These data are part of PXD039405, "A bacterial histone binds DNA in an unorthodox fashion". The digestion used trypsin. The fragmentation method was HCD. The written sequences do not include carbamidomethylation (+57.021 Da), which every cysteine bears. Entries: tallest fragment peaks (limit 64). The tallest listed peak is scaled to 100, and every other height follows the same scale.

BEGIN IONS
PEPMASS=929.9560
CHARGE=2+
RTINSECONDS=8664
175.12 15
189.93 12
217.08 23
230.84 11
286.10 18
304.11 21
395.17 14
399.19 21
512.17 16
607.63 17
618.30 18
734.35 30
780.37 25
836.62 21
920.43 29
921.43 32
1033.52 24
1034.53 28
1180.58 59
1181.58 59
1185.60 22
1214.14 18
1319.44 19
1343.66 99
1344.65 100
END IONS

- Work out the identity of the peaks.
  - 175.12: y1
- 217.08: b2
- 286.10: b3-H2O
- 304.11: b3
- 399.19: b4-H2O
- 734.35: y6
- 920.43: y7
- 921.43: precursor-NH3++
- 1033.52: y8
- 1034.53: y8 isotope
- 1180.58: y9
- 1181.58: y9 isotope
- 1343.66: y10

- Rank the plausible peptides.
  * TDSLVYFLWAMDEIR [99%]

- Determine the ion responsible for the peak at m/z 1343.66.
  That's y10 at m/z 1343.66, in other words the last 10 residues (YFLWAMDEIR), charge 1+.

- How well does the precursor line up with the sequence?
  The calculated value is m/z 929.9558, and the resulting error is +0.2 ppm.

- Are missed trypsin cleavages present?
  Missed cleavages: none.